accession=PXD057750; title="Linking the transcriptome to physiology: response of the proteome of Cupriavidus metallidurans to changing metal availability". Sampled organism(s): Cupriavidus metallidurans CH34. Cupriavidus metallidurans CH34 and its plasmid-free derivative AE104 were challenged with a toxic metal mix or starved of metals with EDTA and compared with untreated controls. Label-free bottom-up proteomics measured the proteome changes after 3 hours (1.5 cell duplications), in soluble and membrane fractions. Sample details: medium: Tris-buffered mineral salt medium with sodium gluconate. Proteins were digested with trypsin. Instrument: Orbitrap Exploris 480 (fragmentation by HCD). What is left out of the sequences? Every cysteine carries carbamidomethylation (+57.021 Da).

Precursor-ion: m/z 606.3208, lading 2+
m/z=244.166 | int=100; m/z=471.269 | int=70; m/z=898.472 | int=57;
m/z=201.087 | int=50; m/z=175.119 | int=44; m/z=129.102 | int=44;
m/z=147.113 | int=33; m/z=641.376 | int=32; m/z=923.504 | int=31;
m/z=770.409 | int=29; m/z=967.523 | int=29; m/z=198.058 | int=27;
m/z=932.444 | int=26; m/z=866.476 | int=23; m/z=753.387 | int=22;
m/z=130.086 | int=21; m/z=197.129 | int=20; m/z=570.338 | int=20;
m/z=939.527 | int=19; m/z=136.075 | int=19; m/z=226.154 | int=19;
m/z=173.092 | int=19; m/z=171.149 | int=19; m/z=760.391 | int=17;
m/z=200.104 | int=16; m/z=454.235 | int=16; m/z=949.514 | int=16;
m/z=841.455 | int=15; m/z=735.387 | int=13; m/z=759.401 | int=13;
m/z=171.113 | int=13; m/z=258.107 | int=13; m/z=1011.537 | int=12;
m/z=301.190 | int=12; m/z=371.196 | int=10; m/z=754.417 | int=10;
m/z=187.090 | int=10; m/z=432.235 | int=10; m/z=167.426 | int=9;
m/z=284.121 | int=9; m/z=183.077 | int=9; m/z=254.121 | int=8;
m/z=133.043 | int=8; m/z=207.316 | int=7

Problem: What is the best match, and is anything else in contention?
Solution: AELGAEAVPAQR
Confidence in the match: secure

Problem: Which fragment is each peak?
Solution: 175.119: y1 | 471.269: y4 | 570.338: y5 | 641.376: y6 | 841.455: y8 | 898.472: y9 | 201.087: b2 | 371.196: b4 | 753.387: y7-NH3 | 183.077: b2-H2O | 173.092: a2 | 258.107: int GAE

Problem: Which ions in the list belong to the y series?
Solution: y1, y4, y5, y6, y8 and y9.

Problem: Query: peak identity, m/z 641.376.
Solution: Ion: y6. m/z: 641.376. Corresponds to the last 6 residues (AVPAQR), charge 1+.

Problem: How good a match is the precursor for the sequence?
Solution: theoretical_mz=606.3226; error=-2.9 ppm.